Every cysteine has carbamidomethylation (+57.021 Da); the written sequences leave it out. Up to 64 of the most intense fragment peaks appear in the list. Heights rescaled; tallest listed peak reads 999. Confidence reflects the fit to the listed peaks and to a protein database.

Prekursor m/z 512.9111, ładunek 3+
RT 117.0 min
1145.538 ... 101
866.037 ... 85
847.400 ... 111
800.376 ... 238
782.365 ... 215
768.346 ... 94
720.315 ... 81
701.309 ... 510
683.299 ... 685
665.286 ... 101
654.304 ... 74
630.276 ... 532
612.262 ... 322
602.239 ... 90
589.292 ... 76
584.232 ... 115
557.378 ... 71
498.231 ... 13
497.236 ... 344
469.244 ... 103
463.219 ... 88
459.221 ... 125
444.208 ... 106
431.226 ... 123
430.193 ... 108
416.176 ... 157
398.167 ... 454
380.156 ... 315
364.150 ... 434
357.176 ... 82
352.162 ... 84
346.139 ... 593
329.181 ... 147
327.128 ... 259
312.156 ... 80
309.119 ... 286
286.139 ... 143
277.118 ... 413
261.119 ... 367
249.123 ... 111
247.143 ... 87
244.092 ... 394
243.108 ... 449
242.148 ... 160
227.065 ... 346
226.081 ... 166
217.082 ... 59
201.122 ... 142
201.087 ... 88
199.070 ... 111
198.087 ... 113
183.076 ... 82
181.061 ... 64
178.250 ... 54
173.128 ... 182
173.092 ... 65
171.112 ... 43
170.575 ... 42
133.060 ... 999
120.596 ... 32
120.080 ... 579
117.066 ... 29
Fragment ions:
133.06: y1
261.12: y2
201.09: b2
416.18: b5
630.28: b7
701.31: b8
800.38: b9
243.11: y2-H2O
244.09: y2-NH3
357.18: y3-NH3
444.21: y4-NH3
720.32: y6-NH3
183.08: b2-H2O
327.13: b4-H2O
398.17: b5-H2O
497.24: b6-H2O
612.26: b7-H2O
683.30: b8-H2O
782.37: b9-H2O
173.09: a2
171.11: internal AV
173.13: internal SI-CO
199.07: internal ES-H2O
201.12: internal SI
217.08: internal ES
242.15: internal IQ
247.14: internal VF
249.12: internal FE-CO
277.12: internal FE
286.14: internal AVD
329.18: internal SIQ
346.14: internal FES-H2O
364.15: internal FES
463.22: internal VFES
120.08: immonium F
What it could be: {"EAGSAVDAVFESIQN": "99%"}
Mods: none; Elemental formula: C65H101N17O26; Theoretical neutral mass: 1535.7104 Da; Precursor error: +0.7 ppm; Backbone bonds with an ion: 7 of 14; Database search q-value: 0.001

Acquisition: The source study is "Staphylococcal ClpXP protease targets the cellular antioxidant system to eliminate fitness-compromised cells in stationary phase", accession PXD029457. The specimen is from Staphylococcus aureus. The proteins underwent trypsin digestion. The instrument in this experiment was Orbitrap Fusion Lumos.